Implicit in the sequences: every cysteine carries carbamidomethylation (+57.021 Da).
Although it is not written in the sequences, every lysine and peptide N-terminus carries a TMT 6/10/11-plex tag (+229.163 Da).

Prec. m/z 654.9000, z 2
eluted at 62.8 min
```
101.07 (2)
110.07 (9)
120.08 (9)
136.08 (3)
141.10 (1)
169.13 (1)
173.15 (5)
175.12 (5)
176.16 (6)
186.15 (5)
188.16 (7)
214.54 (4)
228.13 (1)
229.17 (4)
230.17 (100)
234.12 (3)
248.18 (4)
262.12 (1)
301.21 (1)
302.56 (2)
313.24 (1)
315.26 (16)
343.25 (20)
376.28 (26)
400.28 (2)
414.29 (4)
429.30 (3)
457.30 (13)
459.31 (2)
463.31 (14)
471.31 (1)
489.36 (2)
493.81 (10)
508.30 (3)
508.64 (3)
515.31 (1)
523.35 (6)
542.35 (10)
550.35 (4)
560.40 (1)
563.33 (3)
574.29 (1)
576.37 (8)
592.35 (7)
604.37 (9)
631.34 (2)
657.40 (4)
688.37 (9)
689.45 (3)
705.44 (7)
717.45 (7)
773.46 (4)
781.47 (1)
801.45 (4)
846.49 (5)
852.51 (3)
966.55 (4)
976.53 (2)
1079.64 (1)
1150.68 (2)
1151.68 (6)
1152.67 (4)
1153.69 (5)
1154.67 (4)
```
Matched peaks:
376.28 y1
463.31 y2
592.35 y3
705.44 y4
852.51 y5
966.55 y6
343.25 b1
457.30 b2
604.37 b3
717.45 b4
846.49 b5
315.26 a1
429.30 a2
576.37 a3
689.45 a4
120.08 imm. F
230.17 tag ion
ID: LNFLESK, almost certain
Modifications: only the fixed ones
Error: -0.0 ppm
Intensity explained: 60%
Cleavages seen: 6 of 6
Protein's organism: Mus musculus
Observed mass: 1307.785 Da
Residues the ladder does not order: none

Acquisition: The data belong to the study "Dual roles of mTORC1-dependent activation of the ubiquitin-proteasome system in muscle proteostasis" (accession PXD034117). The biological source of the sample is Mus musculus. Sample conditions: material: skeletal muscle. Protease for the digest: trypsin. These spectra were measured on Q Exactive HF.